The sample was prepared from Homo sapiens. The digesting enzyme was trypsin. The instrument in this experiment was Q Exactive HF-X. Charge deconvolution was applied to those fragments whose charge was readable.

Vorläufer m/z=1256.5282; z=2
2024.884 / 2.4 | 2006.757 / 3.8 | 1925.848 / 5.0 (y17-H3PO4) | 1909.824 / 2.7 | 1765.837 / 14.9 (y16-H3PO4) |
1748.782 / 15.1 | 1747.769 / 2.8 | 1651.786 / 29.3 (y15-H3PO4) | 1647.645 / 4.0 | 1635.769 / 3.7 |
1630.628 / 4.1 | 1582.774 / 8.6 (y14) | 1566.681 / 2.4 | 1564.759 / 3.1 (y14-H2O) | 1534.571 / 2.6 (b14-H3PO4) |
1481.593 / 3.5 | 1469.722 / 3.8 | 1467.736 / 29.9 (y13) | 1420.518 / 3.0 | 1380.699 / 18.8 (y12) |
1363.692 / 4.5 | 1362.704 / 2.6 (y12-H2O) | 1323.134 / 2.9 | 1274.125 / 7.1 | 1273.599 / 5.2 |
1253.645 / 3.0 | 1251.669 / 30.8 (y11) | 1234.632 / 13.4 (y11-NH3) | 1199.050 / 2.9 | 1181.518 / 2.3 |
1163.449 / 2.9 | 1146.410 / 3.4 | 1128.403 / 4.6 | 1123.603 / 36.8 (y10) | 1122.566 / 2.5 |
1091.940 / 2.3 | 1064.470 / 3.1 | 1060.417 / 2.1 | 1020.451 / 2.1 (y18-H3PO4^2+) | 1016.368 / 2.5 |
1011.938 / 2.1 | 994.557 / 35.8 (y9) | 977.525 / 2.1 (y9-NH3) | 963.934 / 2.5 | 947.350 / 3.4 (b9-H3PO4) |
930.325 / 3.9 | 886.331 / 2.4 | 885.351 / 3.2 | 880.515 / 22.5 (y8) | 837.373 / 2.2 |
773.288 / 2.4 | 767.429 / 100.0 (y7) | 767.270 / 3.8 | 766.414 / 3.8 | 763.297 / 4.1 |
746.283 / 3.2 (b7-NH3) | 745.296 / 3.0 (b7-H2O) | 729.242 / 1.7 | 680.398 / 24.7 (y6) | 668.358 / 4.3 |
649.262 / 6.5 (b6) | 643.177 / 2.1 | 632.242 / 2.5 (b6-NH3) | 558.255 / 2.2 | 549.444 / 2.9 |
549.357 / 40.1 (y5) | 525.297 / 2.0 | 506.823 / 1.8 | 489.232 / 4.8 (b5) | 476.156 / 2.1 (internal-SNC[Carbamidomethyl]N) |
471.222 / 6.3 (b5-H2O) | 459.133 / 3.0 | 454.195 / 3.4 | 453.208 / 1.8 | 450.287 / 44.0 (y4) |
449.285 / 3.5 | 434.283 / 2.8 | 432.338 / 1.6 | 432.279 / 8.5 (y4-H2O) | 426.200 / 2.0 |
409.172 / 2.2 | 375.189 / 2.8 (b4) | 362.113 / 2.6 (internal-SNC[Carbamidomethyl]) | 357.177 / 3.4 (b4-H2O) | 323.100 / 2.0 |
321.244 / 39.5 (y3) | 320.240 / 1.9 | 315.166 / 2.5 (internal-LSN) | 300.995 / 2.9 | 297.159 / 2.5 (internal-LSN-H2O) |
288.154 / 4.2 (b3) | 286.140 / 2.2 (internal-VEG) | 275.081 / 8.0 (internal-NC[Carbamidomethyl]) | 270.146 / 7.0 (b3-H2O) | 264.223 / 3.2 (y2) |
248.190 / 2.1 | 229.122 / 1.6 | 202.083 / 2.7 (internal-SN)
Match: SSLSNC[Carbamidomethyl]NS[Phospho]DSEQENISMVEGLK[Label:2H(4)], firm
Precursor error: -1.0 ppm
Explained intensity: 76%
Cleavages seen: 17 of 21
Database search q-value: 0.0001
Order not shown by the fragments: S1-L3, N7-S8, L21-K22